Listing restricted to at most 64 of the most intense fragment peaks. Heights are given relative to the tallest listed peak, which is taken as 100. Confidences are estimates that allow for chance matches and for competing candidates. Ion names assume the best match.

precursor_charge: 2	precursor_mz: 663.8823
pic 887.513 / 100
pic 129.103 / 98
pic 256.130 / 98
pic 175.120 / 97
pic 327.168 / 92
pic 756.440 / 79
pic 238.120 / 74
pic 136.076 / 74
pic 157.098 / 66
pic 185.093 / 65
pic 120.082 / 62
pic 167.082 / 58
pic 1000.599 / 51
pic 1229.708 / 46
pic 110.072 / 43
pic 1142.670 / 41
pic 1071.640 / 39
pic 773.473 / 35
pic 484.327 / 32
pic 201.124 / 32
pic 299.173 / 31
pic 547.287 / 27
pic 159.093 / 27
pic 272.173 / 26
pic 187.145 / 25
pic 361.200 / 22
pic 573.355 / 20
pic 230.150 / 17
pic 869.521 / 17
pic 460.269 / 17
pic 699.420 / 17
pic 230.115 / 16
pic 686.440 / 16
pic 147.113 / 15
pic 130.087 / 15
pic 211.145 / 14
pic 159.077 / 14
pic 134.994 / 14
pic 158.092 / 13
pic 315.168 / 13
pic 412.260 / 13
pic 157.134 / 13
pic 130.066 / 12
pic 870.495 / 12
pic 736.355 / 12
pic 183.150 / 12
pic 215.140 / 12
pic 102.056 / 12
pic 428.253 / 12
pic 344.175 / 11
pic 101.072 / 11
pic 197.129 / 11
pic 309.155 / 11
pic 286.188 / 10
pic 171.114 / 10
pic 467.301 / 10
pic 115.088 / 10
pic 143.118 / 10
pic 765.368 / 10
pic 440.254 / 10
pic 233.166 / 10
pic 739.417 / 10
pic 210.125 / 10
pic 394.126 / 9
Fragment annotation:
175.120 → y1 +R
361.200 → y2 +W
460.269 → y3 +V
573.355 → y4 +L
686.440 → y5 +L
773.473 → y6 +S
887.513 → y7 +N
1000.599 → y8 +I
1071.640 → y9 +A
1142.670 → y10 +A
1229.708 → y11 +S
185.093 → b2 +PS
256.130 → b3 +A
327.168 → b4 +A
440.254 → b5 +I
158.092 → y1-NH3
344.175 → y2-NH3
756.440 → y6-NH3
870.495 → y7-NH3
167.082 → b2-H2O
238.120 → b3-H2O
309.155 → b4-H2O
157.098 → a2
299.173 → a4
412.260 → a5
159.077 → internal SA
201.124 → internal SL
230.115 → internal SAA
315.168 → internal INS
428.253 → internal INSL
159.093 → immonium W
Proposed sequence: PSAAINSLLVWR
Probability: 99%
Modified residues: none | Elemental formula: C61H99N17O16 | Monoisotopic mass: 1325.7456 Da | Error: +3.4 ppm | Intensity explained: 64% | Bond coverage: 11 of 11 | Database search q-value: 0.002 | Protein: Hydrazine synthase subunit alpha (kuste2861, Q1Q0T2) | Position in protein: 737-748 | Measured neutral mass: 1325.750 Da | Order taken from the database: none

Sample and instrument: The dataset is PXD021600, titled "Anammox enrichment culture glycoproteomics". The study covers Candidatus Kuenenia stuttgartensis and Candidatus Brocadia sapporoensis. Experimental condition: material: enrichment culture biomass. Protein cleavage by trypsin. Fragmentation: HCD; instrument: Q Exactive.